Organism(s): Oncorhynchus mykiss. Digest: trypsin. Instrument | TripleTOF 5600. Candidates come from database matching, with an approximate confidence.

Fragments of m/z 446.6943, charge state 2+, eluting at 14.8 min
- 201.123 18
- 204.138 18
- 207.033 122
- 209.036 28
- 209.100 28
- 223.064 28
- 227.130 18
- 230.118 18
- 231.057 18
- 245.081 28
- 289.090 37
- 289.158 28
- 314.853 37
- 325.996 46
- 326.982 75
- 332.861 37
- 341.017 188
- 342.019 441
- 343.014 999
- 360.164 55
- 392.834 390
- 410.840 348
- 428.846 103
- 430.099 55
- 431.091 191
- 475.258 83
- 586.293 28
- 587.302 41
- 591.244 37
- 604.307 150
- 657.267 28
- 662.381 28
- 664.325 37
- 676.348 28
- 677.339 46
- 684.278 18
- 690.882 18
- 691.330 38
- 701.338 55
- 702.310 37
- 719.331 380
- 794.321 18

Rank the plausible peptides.
(+42.01)-MDEDRGK
Match confidence: 95%
Also possible: none found

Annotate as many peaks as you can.
719.331 → y6
604.307 → y5
475.258 → y4
360.164 → y6(2+)
289.090 → b2
702.310 → y6-NH3
586.293 → y5-H2O
204.138 → y2

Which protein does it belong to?
Catalase (LOC110493756, A0A8C7RK74), residues 1 to 7; the same sequence is also encoded elsewhere (other genes: 1).

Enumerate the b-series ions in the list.
b2.

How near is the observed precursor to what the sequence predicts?
From the calculated m/z, 446.6951, an error of -1.8 ppm follows.

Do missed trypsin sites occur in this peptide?
The peptide has 1, after R5.